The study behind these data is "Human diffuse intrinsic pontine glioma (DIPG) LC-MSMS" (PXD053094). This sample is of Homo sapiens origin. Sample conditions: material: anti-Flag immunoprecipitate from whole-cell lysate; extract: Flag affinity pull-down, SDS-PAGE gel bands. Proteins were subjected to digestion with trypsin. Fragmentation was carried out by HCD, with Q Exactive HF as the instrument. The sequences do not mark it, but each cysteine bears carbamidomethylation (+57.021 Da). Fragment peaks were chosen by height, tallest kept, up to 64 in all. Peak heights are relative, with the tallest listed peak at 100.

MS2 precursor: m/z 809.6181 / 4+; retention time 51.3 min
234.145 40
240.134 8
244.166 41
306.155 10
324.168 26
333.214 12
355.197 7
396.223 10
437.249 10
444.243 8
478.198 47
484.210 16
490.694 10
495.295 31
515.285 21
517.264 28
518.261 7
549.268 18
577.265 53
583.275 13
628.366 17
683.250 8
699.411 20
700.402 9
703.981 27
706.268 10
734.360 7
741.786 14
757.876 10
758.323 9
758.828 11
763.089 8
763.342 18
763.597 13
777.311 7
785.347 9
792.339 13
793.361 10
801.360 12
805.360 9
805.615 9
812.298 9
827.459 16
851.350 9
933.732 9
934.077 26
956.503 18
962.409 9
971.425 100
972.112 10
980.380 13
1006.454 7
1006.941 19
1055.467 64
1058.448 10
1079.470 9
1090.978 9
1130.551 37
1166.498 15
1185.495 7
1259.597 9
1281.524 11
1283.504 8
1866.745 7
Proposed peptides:
1. VSHITFAHEVGHNFGSPHDSGTE[+14.0157]CTPGESK: 0.35
Explained peaks: 234.145 y2 +SK | 517.264 y5 +PGE | 1079.470 y10 | 1166.498 y11 +S | 1281.524 y12 +D | 758.323 y14(2+) +PH | 933.732 y26(3+) | 971.425 y27(3+) +I | 763.089 y28(4+) +H | 324.168 b3 +VSH | 437.249 b4 +I | 306.155 b3-H2O | 805.360 precursor-NH3(4+) | 758.828 y14(2+) 13C | 763.342 y28(4+) 13C | 763.597 y28(4+) 13C2 | 805.615 precursor-NH3(4+) 13C